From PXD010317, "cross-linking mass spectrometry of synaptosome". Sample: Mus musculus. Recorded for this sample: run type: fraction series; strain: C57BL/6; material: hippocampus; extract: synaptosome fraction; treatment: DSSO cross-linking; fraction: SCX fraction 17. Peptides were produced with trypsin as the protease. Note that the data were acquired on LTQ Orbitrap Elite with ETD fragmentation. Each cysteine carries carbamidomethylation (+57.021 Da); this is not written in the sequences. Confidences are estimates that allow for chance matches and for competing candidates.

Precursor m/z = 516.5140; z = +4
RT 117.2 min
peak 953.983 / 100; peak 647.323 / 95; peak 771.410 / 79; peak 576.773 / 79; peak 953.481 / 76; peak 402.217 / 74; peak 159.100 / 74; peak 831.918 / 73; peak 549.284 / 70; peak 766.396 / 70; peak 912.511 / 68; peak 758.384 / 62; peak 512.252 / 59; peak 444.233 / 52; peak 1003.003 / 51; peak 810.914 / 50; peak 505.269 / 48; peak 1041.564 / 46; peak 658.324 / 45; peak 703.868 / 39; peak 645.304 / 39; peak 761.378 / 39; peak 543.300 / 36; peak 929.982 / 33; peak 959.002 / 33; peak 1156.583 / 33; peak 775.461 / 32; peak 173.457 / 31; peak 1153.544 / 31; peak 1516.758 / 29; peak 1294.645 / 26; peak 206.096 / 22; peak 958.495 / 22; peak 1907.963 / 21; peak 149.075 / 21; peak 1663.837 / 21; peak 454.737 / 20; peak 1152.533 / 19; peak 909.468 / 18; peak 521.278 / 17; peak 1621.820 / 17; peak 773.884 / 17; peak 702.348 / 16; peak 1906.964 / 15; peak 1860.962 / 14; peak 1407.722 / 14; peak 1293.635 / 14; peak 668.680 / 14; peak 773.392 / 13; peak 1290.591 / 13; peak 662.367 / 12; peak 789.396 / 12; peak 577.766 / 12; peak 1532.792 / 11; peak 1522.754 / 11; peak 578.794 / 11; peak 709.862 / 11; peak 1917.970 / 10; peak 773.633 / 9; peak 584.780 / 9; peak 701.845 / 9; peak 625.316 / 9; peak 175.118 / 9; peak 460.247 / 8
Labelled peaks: 175.12 (y1 +R), 159.10 (z1 +R), 444.23 (z4 +SPT), 543.30 (z5 +V), 658.32 (z6 +D), 771.41 (z7 +L), 454.74 (z8++ +H), 512.25 (z9++ +D), 1152.53 (z10 +E), 576.77 (z10++), 645.30 (z11++ +H), 701.85 (z12++ +L), 758.38 (z13++ +L), 831.92 (z14++ +F), 929.98 (z16++ +VP), 958.50 (z17++ +G), 149.08 (c1 +M), 206.10 (c2 +G), 402.22 (c4 +VP), 549.28 (c5 +F), 662.37 (c6 +L), 775.46 (c7 +L), 912.51 (c8 +H), 1041.56 (c9 +E), 521.28 (c9++), 1156.58 (c10 +D), 578.79 (c10++), 1293.64 (c11 +H), 647.32 (c11++), 703.87 (c12++ +L), 761.38 (c13++ +D), 810.91 (c14++ +V), 953.48 (c17++ +SPT), 1153.54 (z10+H), 1663.84 (z14+H), 953.98 (c17++ M+1), 959.00 (z17++ M+1)
Assignment: MGVPFLLHEDHLDVSPTR - near certain
Formula: C92H143N25O27S; Intensity explained: 75%; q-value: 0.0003; From protein: Protein unc-80 homolog (Unc80, Q8BLN6); Position in protein: 473-490; Taxon: Mus musculus; Neutral mass: 2062.027 Da; Stretches of unproven order: V3-P4, S15-T17